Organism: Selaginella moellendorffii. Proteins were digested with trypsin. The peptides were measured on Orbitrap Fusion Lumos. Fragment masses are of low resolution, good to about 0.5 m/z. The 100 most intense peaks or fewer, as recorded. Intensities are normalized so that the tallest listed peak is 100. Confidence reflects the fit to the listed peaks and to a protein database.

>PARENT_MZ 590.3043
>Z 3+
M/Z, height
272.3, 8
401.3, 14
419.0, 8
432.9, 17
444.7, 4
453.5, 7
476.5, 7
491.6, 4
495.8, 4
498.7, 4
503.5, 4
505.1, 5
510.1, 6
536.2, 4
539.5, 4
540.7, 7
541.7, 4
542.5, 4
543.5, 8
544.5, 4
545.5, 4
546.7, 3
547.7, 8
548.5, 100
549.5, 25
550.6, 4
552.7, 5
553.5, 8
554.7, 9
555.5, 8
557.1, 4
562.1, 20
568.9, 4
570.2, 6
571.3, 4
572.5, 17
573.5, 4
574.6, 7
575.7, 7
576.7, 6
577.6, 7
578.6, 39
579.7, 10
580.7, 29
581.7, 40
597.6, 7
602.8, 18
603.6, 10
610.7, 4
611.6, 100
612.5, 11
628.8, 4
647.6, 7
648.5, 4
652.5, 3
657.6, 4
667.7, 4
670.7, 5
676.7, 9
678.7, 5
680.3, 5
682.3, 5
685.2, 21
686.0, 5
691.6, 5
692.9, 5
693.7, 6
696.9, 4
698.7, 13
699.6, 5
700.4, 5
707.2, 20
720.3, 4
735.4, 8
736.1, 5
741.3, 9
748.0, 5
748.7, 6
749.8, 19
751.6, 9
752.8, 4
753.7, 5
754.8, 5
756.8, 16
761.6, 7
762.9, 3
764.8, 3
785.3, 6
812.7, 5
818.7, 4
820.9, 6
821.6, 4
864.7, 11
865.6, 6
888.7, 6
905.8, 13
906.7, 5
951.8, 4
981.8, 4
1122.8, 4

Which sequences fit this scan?
GAEVGSHILSGNVFEPR
P(correct): 99%

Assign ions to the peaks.
y2 272.3, y3 401.3, b9^2 432.9, y4 548.5, y4 iso1 549.5, b12^2 562.1, b13^2 611.6, y5 647.6, y5 iso1 648.5, b14^2 685.2, y13^2 707.2, b15^2 749.8, b8 751.6, y14^2 756.8, y6 761.6, y7 818.7, b9 864.7, b9 iso1 865.6, y8 905.8, y8 iso1 906.7, b10 951.8, b12 1122.8

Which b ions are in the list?
b8, b9, b10, b12, b13, b14 and b15.

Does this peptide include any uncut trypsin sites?
There are none.